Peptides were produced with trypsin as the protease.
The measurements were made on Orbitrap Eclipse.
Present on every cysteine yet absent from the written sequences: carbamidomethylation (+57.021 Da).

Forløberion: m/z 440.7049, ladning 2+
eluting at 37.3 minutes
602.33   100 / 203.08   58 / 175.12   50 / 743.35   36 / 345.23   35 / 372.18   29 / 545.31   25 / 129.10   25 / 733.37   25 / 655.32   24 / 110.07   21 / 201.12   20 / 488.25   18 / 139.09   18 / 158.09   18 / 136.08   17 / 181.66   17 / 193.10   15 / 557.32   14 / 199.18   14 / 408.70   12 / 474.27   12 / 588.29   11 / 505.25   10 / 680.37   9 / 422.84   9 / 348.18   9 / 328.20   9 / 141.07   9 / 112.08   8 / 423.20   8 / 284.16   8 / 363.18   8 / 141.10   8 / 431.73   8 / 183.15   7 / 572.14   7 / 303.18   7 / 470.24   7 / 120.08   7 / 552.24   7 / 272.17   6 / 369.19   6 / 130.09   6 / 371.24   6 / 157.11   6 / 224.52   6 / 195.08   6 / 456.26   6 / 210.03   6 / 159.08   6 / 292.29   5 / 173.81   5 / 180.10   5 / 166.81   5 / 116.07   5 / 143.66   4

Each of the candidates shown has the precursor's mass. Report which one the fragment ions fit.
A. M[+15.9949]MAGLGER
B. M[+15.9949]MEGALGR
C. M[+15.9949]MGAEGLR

It is C, M[+15.9949]MGAEGLR. The number of matched b and y ions is 4 for A, 4 for B and 6 for C.

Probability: 95%
Fragment annotation: 157.11 = y1-H2O; 158.09 = y1-NH3; 175.12 = y1; 328.20 = y3-NH3; 345.23 = y3; 408.70 = precursor-CH4SO²⁺; 456.26 = y4-H2O; 474.27 = y4; 545.31 = y5; 602.33 = y6; 733.37 = y7